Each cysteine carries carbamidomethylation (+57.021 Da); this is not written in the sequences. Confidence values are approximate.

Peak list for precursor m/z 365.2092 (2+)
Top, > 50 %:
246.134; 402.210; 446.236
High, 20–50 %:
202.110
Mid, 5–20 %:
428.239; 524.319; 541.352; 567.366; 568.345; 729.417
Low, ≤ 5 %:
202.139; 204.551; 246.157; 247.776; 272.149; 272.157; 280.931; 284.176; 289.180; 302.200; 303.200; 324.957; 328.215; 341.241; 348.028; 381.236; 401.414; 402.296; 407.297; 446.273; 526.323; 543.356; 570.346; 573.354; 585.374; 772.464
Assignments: no ion series assigned
Proposed peptide: no confident match

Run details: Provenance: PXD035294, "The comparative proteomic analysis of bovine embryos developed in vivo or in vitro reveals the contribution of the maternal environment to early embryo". organism=Bos taurus. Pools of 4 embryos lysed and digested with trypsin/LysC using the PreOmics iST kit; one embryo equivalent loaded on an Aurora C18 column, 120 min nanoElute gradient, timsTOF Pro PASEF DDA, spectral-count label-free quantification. Experimental condition: material: pool of 4 embryos; time: blastocyst. Proteolysis was carried out with trypsin. Instrument: timsTOF.